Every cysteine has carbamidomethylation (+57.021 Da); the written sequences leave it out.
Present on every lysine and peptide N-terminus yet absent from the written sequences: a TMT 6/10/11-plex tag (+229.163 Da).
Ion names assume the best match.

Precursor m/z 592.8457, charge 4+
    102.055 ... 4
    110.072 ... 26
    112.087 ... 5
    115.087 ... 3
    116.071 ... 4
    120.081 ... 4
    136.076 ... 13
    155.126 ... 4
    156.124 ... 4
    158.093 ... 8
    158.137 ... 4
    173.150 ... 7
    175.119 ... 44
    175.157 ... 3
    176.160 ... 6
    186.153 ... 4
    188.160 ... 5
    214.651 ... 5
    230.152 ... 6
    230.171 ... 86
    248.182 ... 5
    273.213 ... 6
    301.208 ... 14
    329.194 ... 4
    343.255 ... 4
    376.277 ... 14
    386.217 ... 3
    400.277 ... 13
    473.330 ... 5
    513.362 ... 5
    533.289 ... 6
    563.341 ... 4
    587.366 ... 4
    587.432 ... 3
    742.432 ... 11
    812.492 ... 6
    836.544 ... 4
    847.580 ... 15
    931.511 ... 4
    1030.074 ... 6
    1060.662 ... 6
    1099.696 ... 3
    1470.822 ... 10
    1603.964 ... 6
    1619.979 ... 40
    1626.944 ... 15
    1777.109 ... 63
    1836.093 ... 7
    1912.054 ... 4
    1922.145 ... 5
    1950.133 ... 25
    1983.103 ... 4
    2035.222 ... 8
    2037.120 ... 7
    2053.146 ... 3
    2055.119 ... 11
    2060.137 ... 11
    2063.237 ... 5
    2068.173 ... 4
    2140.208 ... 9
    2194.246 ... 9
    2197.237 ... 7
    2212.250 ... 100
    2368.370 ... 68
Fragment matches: 175.119 (y1 +R), 533.289 (y4 +NIM), 1626.944 (y9), 2068.173 (y13), 301.208 (b1 +A), 400.277 (b2 +V), 513.362 (b3 +I), 742.432 (b5 +ND), 1099.696 (b6 +K), 1836.093 (b10), 1950.133 (b11 +N), 2194.246 (b13 +IM), 158.093 (y1-NH3), 273.213 (a1), 1922.145 (a11), 2368.370 (prec), 102.055 (imm. E), 112.087 (imm. R-NH3), 136.076 (imm. Y), 230.171 (tag ion)
Leading candidate: AVINDKSYKENIMR 99%
Modifications: only the fixed ones
Formula: C96[13C]12H181N24[15N]3O29S
Mass error: -0.7 ppm
Intensity explained: 43%
Bond coverage: 8 of 13
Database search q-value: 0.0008
Order taken from the database: N4-D5, S7-E10, I12-M13

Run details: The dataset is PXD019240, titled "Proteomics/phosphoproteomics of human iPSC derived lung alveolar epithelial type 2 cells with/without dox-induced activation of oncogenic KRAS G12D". Sample: Homo sapiens. Conditions of this sample: strain: iPSC line with NKX2-1 GFP and SFTPC tdTomato reporters; material: iPSC-derived alveolar epithelial type 2 cells; genotype: doxycycline-inducible KRAS G12D in AAVS1; extract: whole proteome; tmt mix: doxycycline vs vehicle. The enzyme used for digestion was trypsin. Instrument = Q Exactive HF-X. Charge deconvolution was applied to those fragments whose charge was readable.